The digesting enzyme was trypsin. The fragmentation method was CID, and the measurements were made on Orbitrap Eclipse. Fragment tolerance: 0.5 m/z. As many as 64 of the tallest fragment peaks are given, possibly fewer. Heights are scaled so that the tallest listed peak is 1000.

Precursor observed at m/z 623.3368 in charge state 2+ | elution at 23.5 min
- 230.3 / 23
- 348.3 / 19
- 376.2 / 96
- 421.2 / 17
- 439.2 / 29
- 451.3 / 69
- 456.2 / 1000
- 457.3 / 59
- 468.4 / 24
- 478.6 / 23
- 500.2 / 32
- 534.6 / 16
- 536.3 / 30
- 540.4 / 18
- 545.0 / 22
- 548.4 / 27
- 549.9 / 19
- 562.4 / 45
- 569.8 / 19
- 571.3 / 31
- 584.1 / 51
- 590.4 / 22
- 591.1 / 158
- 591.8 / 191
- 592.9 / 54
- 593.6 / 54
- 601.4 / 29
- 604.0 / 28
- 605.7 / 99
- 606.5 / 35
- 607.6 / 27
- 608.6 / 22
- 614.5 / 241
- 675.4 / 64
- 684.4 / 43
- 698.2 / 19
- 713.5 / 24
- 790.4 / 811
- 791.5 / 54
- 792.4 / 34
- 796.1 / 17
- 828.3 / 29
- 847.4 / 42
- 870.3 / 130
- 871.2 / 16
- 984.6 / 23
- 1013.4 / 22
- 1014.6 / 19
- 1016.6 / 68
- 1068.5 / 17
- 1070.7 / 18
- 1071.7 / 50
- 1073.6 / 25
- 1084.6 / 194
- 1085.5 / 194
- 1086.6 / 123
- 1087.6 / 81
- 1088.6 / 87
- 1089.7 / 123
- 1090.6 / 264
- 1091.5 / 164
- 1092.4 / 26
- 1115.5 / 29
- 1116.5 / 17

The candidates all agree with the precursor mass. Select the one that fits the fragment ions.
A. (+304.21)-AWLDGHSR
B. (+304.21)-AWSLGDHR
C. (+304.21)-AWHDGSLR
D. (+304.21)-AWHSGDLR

A, peptide (+304.21)-AWLDGHSR. Matched b and y ion counts: 12 for A, 6 for B, 7 for C and 7 for D.

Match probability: 99%
Labelled peaks:
456.2  y4
790.4  b4
614.5  prec-H2O++
870.3  y7
376.2  b1
675.4  b3
457.3  y4 M+1
791.5  b4 M+1
562.4  b2
684.4  y6
847.4  b5
571.3  y5
439.2  y4-NH3
984.6  b6
871.2  y7 M+1